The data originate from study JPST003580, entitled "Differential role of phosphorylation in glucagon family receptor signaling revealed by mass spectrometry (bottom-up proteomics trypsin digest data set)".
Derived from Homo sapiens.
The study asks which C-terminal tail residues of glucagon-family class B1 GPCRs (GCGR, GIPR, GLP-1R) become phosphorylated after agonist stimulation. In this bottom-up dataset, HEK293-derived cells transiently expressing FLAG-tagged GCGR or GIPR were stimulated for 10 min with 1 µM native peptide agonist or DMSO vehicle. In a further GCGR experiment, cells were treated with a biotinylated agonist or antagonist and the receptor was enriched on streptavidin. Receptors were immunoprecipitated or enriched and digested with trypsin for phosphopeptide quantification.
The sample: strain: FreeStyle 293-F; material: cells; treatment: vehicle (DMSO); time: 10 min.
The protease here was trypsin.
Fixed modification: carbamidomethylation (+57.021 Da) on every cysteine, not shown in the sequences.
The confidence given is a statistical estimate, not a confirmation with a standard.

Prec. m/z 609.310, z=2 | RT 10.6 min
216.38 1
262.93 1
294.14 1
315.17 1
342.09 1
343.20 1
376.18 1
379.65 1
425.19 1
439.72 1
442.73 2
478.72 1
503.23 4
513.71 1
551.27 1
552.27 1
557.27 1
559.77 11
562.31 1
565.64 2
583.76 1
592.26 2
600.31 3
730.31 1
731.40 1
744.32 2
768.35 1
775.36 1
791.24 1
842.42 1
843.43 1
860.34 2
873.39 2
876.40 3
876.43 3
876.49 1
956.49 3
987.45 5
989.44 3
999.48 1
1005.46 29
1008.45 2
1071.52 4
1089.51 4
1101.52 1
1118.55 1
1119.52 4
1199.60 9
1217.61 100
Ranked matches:
1. VIETNRENDK, 99%
Chemical formula: C49H84N16O20
Monoisotopic mass: 1216.6048 Da
Backbone bonds with an ion: 7 of 9
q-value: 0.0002
From protein: Desmoplakin (DSP, P15924)
Organism: Homo sapiens
Order not shown by the fragments: N5-E7
Annotated peaks: 376.18 y3, 775.36 y6, 876.40 y7, 1005.46 y8, 503.23 y8 2+, 1118.55 y9, 559.77 y9 2+, 842.42 b7, 956.49 b8, 1071.52 b9, 987.45 y8-H2O, 1101.52 y9-NH3, 551.27 y9-NH3 2+, 600.31 p-H2O 2+, 1217.61 p